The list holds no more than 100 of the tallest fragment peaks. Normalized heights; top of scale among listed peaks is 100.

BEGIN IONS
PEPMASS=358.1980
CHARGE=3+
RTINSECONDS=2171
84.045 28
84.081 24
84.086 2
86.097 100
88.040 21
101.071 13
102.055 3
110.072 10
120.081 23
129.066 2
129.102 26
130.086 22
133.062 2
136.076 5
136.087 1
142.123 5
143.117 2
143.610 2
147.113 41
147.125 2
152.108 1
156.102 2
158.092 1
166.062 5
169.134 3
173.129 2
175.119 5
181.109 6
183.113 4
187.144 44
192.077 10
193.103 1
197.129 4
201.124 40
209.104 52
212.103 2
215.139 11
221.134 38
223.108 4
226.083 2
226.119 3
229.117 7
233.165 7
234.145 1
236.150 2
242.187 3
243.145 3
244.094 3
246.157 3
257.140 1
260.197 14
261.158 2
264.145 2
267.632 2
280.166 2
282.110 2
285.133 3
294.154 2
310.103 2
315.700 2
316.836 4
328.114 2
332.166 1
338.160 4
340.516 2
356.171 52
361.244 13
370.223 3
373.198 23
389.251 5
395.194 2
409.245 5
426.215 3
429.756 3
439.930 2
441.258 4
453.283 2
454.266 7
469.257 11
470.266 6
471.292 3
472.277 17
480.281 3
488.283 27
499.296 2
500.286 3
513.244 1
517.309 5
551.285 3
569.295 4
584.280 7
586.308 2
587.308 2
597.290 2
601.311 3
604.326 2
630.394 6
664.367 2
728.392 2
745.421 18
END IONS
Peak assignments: 147.113 (y1 +K), 260.197 (y2 +L), 361.244 (y3 +T), 604.326 (y5 +DQ), 209.104 (b2 +AH), 356.171 (b3 +F), 469.257 (b4 +I), 584.280 (b5 +D), 129.102 (y1-H2O), 130.086 (y1-NH3), 242.187 (y2-H2O), 471.292 (y4-H2O), 472.277 (y4-NH3), 236.150 (y4-H2O++), 587.308 (y5-NH3), 294.154 (y5-NH3++), 338.160 (b3-H2O), 181.109 (a2), 441.258 (a4), 187.144 (internal TL-CO), 197.129 (internal TL-H2O), 201.124 (internal ID-CO), 215.139 (internal TL), 229.117 (internal ID), 233.165 (internal FI-CO), 244.094 (internal DQ), 257.140 (internal HF-CO), 261.158 (internal FI), 285.133 (internal HF), 513.244 (internal HFID), 84.045 (imm Q-NH3), 84.081 (imm K-NH3), 86.097 (imm L/I), 88.040 (imm D), 101.071 (imm Q), 110.072 (imm H), 120.081 (imm F)
Proposed peptide: AHFIDQTLK, 0.99
Mods: none
Formula: C49H77N13O14
Intensity explained: 69%
Bond coverage: 7 of 8
Cleavage: one end was not made by the enzyme
Order taken from the database: A1-H2

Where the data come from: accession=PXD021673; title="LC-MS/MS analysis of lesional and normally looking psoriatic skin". The specimen is from Homo sapiens. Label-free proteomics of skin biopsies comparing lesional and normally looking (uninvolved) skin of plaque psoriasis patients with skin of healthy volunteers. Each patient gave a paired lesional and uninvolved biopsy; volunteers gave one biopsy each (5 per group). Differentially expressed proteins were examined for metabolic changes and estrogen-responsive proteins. Experimental condition: material: healthy skin; clinical group: healthy volunteer. Digestion: trypsin. Recorded with HCD fragmentation (instrument: Q Exactive).